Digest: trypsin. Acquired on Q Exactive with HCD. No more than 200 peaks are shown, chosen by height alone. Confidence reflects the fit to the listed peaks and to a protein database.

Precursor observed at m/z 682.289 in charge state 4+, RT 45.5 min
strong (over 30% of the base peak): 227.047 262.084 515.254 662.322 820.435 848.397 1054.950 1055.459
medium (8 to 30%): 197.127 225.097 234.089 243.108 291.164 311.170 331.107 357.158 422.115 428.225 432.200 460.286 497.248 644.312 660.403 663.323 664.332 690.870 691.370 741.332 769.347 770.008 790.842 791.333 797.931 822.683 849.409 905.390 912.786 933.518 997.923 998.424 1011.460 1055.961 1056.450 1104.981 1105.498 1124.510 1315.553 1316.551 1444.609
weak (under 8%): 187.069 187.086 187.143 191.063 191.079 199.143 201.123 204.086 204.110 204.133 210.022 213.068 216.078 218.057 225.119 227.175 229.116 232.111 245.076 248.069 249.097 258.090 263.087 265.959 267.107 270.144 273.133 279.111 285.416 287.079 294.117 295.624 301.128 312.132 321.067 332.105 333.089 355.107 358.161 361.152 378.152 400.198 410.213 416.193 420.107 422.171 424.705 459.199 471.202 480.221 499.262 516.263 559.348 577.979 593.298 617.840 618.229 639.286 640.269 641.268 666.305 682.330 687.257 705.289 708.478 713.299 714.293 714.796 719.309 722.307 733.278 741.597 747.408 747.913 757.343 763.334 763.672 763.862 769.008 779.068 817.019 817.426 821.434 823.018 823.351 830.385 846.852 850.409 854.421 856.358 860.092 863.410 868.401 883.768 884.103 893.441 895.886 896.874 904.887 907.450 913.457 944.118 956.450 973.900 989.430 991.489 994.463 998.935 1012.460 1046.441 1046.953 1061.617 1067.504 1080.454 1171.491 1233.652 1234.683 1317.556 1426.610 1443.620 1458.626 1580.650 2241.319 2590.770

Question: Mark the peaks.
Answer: [(204.133, "y2 +GK"), (291.164, "y3 +S"), (428.225, "y4 +H"), (515.254, "y5 +S"), (662.322, "y6 +F"), (848.397, "y7 +W"), (424.705, "y7^2"), (1011.460, "y8 +Y"), (1171.491, "y9 +C(+57.02)"), (1315.553, "y11 +GS"), (1443.620, "y12 +Q"), (722.307, "y12^2"), (1580.650, "y13 +H"), (790.842, "y13^2"), (904.887, "y15^2 +VE"), (997.923, "y16^2 +W"), (1054.950, "y17^2 +N"), (769.008, "y19^3 +PV"), (262.084, "b2 +TC(+57.02)"), (422.115, "b3 +C(+57.02)"), (618.229, "b5 +PV"), (410.213, "y4-H2O"), (497.248, "y5-H2O"), (644.312, "y6-H2O"), (830.385, "y7-H2O"), (416.193, "y7-NH3^2"), (713.299, "y12-H2O^2"), (846.852, "y14-NH3^2"), (895.886, "y15-H2O^2"), (1046.441, "y17-NH3^2"), (234.089, "a2"), (197.127, "PV internal"), (201.123, "VE-CO internal"), (225.097, "SH internal"), (229.116, "VE internal"), (248.069, "SC(+57.02) internal"), (249.097, "EH-H2O internal"), (258.090, "C(+57.02)P internal"), (267.107, "EH internal"), (273.133, "NW-CO internal"), (301.128, "NW internal"), (311.170, "PVN internal"), (321.067, "C(+57.02)C(+57.02) internal"), (357.158, "C(+57.02)PV internal"), (400.198, "VNW internal"), (459.199, "FSHS internal"), (471.202, "C(+57.02)PVN internal"), (499.262, "VNWV internal"), (263.087, "b2+i"), (358.161, "C(+57.02)PV internal+i"), (663.323, "y6+i"), (664.332, "y6+2i"), (998.424, "y16^2+i"), (1012.460, "y8+i"), (1055.459, "y17^2+i"), (1055.961, "y17^2+2i"), (1316.551, "y11+i"), (1317.556, "y11+2i")]

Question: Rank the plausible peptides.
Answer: TC(+57.02)C(+57.02)PVNWVEHQGSC(+57.02)YWFSHSGK
Posterior probability: 99%
Other contenders: none close

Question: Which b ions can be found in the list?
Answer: b2, b3 and b5.

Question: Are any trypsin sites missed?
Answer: Zero.